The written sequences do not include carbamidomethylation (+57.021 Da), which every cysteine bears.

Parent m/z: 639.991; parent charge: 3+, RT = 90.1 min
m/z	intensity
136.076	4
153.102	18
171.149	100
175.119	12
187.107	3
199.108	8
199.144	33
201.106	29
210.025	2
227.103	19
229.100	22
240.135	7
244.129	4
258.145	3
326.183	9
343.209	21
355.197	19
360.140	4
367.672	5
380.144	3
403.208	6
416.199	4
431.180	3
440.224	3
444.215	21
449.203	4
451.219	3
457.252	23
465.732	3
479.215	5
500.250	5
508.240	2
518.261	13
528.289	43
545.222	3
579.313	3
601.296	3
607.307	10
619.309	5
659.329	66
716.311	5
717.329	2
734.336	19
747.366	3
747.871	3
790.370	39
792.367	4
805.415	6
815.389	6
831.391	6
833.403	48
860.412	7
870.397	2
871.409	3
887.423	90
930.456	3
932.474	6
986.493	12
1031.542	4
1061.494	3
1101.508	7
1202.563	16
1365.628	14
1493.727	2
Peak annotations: 175.119 -> y1 +R, 343.209 -> y3 +PA, 457.252 -> y4 +N, 528.289 -> y5 +A, 659.329 -> y6 +M, 790.370 -> y7 +M, 887.423 -> y8 +P, 444.215 -> y8^2, 986.493 -> y9 +V, 1101.508 -> y10 +D, 1202.563 -> y11 +T, 1365.628 -> y12 +Y, 1493.727 -> y13 +K, 747.366 -> y13^2, 860.412 -> y15^2 +PE, 199.144 -> b2 +VV, 932.474 -> b8, 1031.542 -> b9 +V, 326.183 -> y3-NH3, 440.224 -> y4-NH3, 870.397 -> y8-NH3, 171.149 -> a2, 199.108 -> internal PE-CO, 201.106 -> internal PM-CO, 227.103 -> internal PE, 229.100 -> internal PM, 240.135 -> internal EK-H2O, 258.145 -> internal EK, 355.197 -> internal PEK, 360.140 -> internal PMM, 380.144 -> internal YTD, 431.180 -> internal PMMA, 479.215 -> internal YTDV, 508.240 -> internal KYTD, 518.261 -> internal PEKY, 545.222 -> internal PMMAN, 619.309 -> internal PEKYT, 734.336 -> internal PEKYTD, 136.076 -> imm(Y), 747.871 -> y13^2 iso1
Assignment: VVPEKYTDVPMMANPAR, near certain
Mods: none
Chemical formula: C84H136N22O25S2
Monoisotopic mass: 1916.9488 Da
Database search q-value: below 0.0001
Neutral mass: 1916.951 Da

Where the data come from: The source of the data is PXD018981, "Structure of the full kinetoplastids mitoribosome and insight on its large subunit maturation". Organisms in this study: Leishmania tarentolae and Trypanosoma cruzi cruzi. The enzyme used for digestion was trypsin. MS instrument: Q Exactive | fragmentation: HCD.